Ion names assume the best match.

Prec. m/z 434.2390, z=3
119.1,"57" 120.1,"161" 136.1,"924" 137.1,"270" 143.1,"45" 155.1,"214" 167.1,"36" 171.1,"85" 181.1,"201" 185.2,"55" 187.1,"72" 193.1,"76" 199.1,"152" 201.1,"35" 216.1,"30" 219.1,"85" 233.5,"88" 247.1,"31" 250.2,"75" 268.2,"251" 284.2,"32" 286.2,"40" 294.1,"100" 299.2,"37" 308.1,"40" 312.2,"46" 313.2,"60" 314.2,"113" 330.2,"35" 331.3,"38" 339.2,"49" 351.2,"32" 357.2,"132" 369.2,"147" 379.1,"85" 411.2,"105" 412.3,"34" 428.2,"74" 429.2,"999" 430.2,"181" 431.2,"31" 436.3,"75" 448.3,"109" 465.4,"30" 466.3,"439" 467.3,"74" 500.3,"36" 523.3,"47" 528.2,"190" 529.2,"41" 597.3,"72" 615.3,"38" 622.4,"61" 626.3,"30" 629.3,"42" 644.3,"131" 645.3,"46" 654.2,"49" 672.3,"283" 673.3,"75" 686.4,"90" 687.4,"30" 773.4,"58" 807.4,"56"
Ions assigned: 155.1 (y1 +K[+8.0142]) | 268.2 (y2 +L) | 369.2 (y3 +T) | 466.3 (y4 +P) | 629.3 (y5 +Y) | 686.4 (y6 +G) | 773.4 (y7 +S) | 314.2 (b2 +R[+10.0083]F) | 429.2 (b3 +D) | 528.2 (b4 +V) | 615.3 (b5 +S) | 672.3 (b6 +G) | 351.2 (y3-18) | 448.3 (y4-18) | 411.2 (b3-18) | 597.3 (b5-18) | 286.2 (a2) | 120.1 (imm F) | 136.1 (imm Y) | 412.3 (b3-18 iso1) | 430.2 (b3 iso1) | 467.3 (y4 iso1) | 529.2 (b4 iso1) | 673.3 (b6 iso1) | 687.4 (y6 iso1)
Peptide matches:
* R[+10.0083]FDVSGYPTLK[+8.0142] (0.50)
* R[+10.0083]FDVSGYPTIK[+8.0142] (0.50)
Observed mass: 1299.695 Da

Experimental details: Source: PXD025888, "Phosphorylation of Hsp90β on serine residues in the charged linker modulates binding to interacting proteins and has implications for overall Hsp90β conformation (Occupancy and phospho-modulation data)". The biological material was derived from Homo sapiens. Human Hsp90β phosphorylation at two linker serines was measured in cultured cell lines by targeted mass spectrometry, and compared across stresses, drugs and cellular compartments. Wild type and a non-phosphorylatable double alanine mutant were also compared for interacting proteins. Instrument of acquisition: Orbitrap Fusion. Expect fragment mass errors of up to 0.5 m/z.